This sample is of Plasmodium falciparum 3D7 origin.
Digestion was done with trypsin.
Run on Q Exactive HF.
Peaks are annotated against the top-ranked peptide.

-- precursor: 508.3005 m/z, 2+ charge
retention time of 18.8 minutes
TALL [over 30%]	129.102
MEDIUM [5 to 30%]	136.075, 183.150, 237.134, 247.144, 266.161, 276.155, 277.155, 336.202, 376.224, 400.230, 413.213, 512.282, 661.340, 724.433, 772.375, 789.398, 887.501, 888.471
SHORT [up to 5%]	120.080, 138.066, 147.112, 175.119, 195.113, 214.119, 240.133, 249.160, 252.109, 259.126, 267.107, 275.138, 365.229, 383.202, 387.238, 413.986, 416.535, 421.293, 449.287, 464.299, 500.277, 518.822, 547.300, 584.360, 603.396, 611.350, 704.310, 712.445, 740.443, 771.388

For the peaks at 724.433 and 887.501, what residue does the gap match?
Gap 163.068: tyrosine (Y), residue mass 163.063.

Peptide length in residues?
Its length is 8 residues.

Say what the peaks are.
m/z 413.21: y3
m/z 276.16: y2
m/z 336.20: internal VVH
m/z 724.43: y6
m/z 512.28: y4
m/z 887.50: y7
m/z 136.08: immonium Y
m/z 376.22: internal YLV
m/z 611.35: y5
m/z 449.29: internal LVVH
m/z 740.44: b6
m/z 275.14: b2-NH3
m/z 387.24: b3-H2O
m/z 712.45: a6
m/z 365.23: internal VHK
m/z 259.13: y2-NH3
m/z 464.30: internal VVHK

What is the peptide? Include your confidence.
1. KYLVVHKE, probability 99%

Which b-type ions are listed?
b6.

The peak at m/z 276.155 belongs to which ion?
Ion: y2. m/z: 276.155. Corresponds to the last 2 residues (KE), charge 1+.

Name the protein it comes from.
60S ribosomal protein L35, putative (PF3D7_1124900, Q8IIB4), residues 117 to 124.